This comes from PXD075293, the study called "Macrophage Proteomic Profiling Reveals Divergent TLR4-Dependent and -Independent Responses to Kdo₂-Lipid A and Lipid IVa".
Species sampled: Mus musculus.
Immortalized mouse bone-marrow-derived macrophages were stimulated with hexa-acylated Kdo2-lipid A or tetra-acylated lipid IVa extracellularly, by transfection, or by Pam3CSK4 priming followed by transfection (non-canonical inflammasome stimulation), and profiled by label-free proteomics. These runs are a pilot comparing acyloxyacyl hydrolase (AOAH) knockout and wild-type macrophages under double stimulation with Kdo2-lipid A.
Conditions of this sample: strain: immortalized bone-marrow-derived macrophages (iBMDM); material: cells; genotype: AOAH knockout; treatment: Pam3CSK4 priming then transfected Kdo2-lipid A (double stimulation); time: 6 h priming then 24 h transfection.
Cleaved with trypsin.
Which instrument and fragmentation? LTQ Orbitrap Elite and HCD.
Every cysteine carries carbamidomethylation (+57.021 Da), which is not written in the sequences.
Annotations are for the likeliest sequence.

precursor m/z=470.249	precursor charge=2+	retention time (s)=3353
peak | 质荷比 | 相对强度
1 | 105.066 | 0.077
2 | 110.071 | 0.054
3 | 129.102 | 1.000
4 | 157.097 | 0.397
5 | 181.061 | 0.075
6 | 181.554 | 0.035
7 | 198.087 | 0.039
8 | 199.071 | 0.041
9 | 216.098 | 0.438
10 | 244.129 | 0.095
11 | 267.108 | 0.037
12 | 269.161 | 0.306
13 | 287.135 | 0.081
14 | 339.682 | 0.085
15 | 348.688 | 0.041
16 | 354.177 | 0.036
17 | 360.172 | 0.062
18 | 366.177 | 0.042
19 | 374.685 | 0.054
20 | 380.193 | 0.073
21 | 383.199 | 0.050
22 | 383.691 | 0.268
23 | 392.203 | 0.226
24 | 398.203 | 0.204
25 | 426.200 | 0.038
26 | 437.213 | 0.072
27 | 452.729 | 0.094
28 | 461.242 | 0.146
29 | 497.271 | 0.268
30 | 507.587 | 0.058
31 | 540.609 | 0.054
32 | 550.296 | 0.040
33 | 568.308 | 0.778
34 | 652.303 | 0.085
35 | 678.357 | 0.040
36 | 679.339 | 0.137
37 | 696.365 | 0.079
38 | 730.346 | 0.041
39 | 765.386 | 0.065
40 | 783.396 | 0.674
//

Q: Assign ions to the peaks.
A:
269.161 y2 +HI
398.203 y3 +E
497.271 y4 +V
568.308 y5 +A
696.365 y6 +Q
348.688 y6^2
783.396 y7 +S
392.203 y7^2
157.097 b2 +GV
244.129 b3 +S
380.193 y3-H2O
550.296 y5-H2O
678.357 y6-H2O
679.339 y6-NH3
339.682 y6-H2O^2
765.386 y7-H2O
383.199 y7-H2O^2
383.691 y7-NH3^2
354.177 b4-H2O
426.200 b5-NH3
129.102 a2
461.242 precursor-H2O^2
198.087 int(SQ-H2O)
216.098 int(SQ)
267.108 int(EH)
287.135 int(SQA)
366.177 int(VEH)
437.213 int(AVEH)
110.071 imm H

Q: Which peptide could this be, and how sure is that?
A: GVSQAVEHI, 0.99

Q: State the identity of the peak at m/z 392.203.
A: m/z 392.203 is y7^2: the last 7 residues (SQAVEHI), charge 2+.

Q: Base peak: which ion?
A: The signal at m/z 129.102 corresponds to a2, namely the first 2 residues (GV), charge 1+, minus CO.

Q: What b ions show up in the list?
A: b2 and b3.